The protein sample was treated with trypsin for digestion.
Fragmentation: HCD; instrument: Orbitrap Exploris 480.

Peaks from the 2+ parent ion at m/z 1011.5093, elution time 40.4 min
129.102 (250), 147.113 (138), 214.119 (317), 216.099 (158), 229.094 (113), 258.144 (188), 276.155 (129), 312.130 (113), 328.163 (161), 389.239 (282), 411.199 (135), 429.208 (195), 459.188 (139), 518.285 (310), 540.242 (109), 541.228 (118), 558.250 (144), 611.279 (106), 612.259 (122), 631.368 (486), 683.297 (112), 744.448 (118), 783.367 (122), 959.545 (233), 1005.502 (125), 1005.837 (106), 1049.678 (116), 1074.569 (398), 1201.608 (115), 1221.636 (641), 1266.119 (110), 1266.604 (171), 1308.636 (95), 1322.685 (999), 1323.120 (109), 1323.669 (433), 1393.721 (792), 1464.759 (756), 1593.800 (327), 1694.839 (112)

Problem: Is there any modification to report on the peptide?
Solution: No, nothing to report.

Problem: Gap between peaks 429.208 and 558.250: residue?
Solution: Here the gap is 129.042, a match for glutamate (E) with its residue mass of 129.043.

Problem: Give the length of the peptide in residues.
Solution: Residues: 18.

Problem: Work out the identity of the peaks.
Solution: y1 +K 147.113, y2 +E 276.155, y3 +L 389.239, y4 +E 518.285, y5 +L 631.368, y6 +I 744.448, y8 +NT 959.545, y9 +D 1074.569, y10 +F 1221.636, y11 +T 1322.685, y12 +A 1393.721, y13 +A 1464.759, y14 +E 1593.800, y15 +T 1694.839, b2 +VN 214.119, b3 +N 328.163, b4 +T 429.208, b5 +E 558.250, y1-H2O 129.102, y2-H2O 258.144, b4-H2O 411.199, b5-H2O 540.242, b5-NH3 541.228, b6-H2O 611.279, b6-NH3 612.259, b7-NH3 683.297, b8-H2O 783.367, int NT 216.099, int NN 229.094

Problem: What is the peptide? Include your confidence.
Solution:
  VNNTEAATFDNTILELEK 99%

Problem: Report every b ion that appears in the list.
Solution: b2, b3, b4 and b5.

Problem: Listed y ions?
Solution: y1, y2, y3, y4, y5, y6, y8, y9, y10, y11, y12, y13, y14 and y15.

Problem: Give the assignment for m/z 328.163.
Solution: You are looking at b3 at m/z 328.163, which corresponds to the first 3 residues (VNN), charge 1+.